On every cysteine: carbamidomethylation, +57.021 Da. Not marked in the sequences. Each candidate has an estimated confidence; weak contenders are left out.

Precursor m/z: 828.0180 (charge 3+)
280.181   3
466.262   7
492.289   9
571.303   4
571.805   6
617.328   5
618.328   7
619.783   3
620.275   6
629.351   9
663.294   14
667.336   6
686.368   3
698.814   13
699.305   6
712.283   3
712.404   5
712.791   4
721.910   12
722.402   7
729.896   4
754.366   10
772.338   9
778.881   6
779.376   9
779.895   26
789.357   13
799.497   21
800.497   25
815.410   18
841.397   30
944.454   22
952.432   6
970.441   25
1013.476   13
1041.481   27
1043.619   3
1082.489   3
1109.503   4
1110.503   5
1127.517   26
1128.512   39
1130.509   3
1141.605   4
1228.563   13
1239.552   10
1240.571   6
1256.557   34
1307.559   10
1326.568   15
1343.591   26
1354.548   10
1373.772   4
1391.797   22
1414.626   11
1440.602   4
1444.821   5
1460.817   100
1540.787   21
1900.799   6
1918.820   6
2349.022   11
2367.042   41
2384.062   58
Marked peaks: y2 +EK(+4) = 280.181; y3 +W = 466.262; y5 +SN = 667.336; y6 +S = 754.366; y7 +S = 841.397; y8 +E = 970.441; y9 +A = 1041.481; y10 +S = 1128.512; b4 = 492.289; b5 +H = 629.351; b6 +G = 686.368; b7 +E = 815.410; b8 +E = 944.454; b11 +S(ph)NE = 1354.548; y8-18 = 952.432; y10-18 = 1110.503; y11-18 = 1239.552; y11-18(2+) = 620.275; b9-98 = 1013.476; b10-98 = 1127.517; b11-98 = 1256.557; b12-98 = 1343.591; b12-18(2+) = 712.283; b13-98 = 1414.626; b14-98(2+) = 772.338; b18-98 = 1918.820; b12-18(2+) M+1 = 712.791
Proposed peptides:
1. TR(+6)LDHGEES(ph)NESAESSSNWEK(+4) - 98%
Formula: C90[13C]6H143[2H]4N30O45P | Monoisotopic mass: 2481.0327 Da | Intensity explained: 42% | Cleavages seen: 13 of 20 | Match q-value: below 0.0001 | Protein match: SWI/SNF-related matrix-associated actin-dependent regulator of chromatin subfamily A containing DEAD/H box 1 (SMARCAD1, Q9H4L7) | Observed mass: 2481.032 Da | Order not fixed by the main ion series: T1-D4, S9-E11, S17-N18, E20-K21

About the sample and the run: Biological source: Homo sapiens. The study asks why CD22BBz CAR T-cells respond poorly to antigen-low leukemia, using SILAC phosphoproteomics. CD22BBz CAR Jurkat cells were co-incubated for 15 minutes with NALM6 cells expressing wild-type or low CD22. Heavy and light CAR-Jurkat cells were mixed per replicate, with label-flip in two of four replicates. Peptides were generated by digestion with trypsin. MS instrument: Q Exactive HF-X. Processing: isotope clusters collapsed and converted to charge 1; other peaks left as measured.